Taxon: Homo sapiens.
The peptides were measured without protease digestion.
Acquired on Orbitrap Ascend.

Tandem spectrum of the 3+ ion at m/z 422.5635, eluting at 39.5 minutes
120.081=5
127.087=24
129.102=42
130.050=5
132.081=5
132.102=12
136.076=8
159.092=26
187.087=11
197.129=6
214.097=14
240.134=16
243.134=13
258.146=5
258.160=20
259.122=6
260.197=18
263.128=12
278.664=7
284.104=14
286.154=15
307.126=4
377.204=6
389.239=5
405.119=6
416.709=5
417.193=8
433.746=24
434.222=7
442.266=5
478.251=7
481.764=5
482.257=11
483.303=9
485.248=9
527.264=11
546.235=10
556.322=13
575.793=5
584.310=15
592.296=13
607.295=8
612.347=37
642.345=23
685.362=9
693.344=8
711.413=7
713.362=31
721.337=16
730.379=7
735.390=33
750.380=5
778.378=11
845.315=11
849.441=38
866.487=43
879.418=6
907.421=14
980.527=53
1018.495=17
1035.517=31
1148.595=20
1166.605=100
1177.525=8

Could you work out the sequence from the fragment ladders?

The precursor is at m/z 422.5635, its charge is 3+, and its neutral mass is 1264.669 Da.

Reading the y ions from the C-terminus, with water plus a proton (19.018) as the start:
y1 132.102: +113.084 = L/I
y2 260.197: +128.095 = K
y3 389.239: +129.042 = E
y? 866.487: +477.248 = a gap (residues unknown)
y? 980.527: +114.040 = N
y? 1166.605: +186.078 = W
Beyond the last y ion, up to the whole peptide (MH+): 99.07 = V

So far the sequence reads VWN[477.248 Da]EKL, with masses in place of the unread parts. Read L as L or I.

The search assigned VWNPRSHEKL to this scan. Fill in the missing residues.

PRSH accounts for the 477.248 gap (calc. 477.245).
The peptide's calculated mass is 1264.668 Da.

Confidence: 99%
Assignments:
ion	m/z
y9	1166.61
y8	980.53
y7	866.49
internal PRSHEK	735.39
Imm-W	159.09
y7++	433.75
y9-H2O	1148.60
a2	258.16
y2	260.20
b2	286.15
y1	132.10
y8-NH3++	482.26
internal PRSHE	607.30
internal PRSH	478.25
y8-H2O++	481.76
y3	389.24